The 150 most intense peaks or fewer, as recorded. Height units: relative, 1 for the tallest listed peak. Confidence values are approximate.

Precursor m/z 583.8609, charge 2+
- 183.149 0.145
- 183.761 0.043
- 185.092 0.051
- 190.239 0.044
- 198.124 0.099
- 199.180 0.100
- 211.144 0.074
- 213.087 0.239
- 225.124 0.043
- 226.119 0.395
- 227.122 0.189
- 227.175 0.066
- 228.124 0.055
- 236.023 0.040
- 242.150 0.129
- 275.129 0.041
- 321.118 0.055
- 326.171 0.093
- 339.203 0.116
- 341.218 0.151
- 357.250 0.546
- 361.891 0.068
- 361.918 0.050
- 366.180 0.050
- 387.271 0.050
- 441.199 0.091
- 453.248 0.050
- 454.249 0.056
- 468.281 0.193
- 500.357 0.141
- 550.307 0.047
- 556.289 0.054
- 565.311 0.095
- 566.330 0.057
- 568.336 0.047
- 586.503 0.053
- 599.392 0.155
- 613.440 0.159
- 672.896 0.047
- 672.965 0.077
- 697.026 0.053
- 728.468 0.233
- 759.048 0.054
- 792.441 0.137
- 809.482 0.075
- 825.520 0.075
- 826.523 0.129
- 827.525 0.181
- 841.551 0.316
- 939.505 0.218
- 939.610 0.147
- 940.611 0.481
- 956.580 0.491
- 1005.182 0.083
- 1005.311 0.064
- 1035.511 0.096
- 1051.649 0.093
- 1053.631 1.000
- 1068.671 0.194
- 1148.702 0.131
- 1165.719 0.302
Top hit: IPDIDLIVIR, 0.99
Elemental formula: C54H95N13O15 | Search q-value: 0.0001 | From protein: Isocitrate dehydrogenase [NAD] subunit 1, mitochondrial (IDH1, P28834) | Precursor neutral mass: 1165.707 Da | Residues the ladder does not order: V8-R10
Peak annotations: a2 183.149, b2 211.144, b3 326.171, y3 387.271, internal PDID 441.199, y4 500.357, y5 613.440, y6 728.468, y7 841.551, y8 956.580, y9 1053.631

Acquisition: The sample was sourced from Saccharomyces cerevisiae. Sample conditions: material: affinity pull-down eluate. The protein sample was treated with trypsin for digestion. Mass spectrometer used: Orbitrap Fusion Lumos. These are deconvoluted peaks, so an ion of higher charge, the precursor included, can appear at its 1+ m/z.